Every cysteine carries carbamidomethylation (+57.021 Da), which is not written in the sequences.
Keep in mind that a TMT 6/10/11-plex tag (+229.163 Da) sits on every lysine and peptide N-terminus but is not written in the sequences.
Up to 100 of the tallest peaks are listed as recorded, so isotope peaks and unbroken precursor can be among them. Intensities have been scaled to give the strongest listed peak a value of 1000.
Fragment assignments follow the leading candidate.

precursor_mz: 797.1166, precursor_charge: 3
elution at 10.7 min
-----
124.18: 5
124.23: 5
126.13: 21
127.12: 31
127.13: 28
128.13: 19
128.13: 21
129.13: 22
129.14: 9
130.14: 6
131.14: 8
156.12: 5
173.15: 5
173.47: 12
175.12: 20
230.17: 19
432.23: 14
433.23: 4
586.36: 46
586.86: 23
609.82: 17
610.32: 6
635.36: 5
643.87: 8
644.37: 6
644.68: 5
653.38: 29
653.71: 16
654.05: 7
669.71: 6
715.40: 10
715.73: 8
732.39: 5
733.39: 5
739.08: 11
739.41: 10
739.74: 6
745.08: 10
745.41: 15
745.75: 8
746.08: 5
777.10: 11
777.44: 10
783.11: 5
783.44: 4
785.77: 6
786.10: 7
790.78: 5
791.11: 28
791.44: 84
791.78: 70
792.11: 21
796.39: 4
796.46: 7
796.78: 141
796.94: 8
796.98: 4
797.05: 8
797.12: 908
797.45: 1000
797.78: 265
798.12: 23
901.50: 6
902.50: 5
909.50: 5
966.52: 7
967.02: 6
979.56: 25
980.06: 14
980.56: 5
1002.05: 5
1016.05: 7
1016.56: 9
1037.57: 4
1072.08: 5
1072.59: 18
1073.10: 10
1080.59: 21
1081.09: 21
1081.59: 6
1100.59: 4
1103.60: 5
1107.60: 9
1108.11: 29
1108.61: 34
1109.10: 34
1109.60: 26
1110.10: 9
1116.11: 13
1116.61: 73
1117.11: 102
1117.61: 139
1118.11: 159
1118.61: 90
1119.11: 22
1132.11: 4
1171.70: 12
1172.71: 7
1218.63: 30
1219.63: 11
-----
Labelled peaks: reporter ion 126.13, reporter ion 127.12, reporter ion 127.13, reporter ion 128.13, reporter ion 128.13, reporter ion 129.13, reporter ion 129.14, reporter ion 130.14, reporter ion 131.14, y1 175.12, whole tag 230.17, b2 432.23, b2 13C 433.23, y8++ 586.36, y8++ 13C 586.86, b7++ 609.82, b7++ 13C 610.32, y9-NH3++ 635.36, y9++ 643.87, y9++ 13C 644.37, y13+++ 653.38, y13+++ 13C 653.71, y13+++ 13C2 654.05, precursor-H2O+++ 791.11, precursor-NH3+++ 791.44, precursor-NH3+++ 13C 791.78, precursor-NH3+++ 13C2 792.11, precursor+++ 797.12, precursor+++ 13C 797.45, precursor+++ 13C2 797.78, precursor+++ 13C3 798.12, b10++ 909.50, b11++ 966.52, b11++ 13C 967.02, y13++ 979.56, y13++ 13C 980.06, y13++ 13C2 980.56, b12++ 1016.05, b12++ 13C 1016.56, b13++ 1072.59, b13++ 13C 1073.10, b6 1103.60, b14++ 1108.11, b14++ 13C 1108.61, b14++ 13C2 1109.10, b14++ 13C3 1109.60, y8 1171.70, y8 13C 1172.71, b7 1218.63, b7 13C 1219.63
Suggested sequence: SDKQGEDNKQNVLAR (99%)
PTMs: only the fixed ones; Elemental formula: C92[13C]12H176N27[15N]3O33; Calculated monoisotopic mass: 2388.3330 Da; Precursor error: -2.1 ppm; Share of listed intensity explained: 75%; Organism: Chaetomium thermophilum; Residues the ladder does not order: S1-D2, K3-E6, N8-Q10

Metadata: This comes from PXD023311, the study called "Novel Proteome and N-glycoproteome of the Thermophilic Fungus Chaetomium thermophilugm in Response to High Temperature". The specimen is from Thermochaetoides thermophila. Conditions of this sample: strain: CGMCC 3.17990; material: mycelium; medium: CCM medium; time: 3 days growth; temperature: 30, 50 and 55 °C mixed in one TMT set; fraction: 1. The peptides result from digestion with trypsin. Spectra were acquired by HCD fragmentation; the instrument was Q Exactive Plus.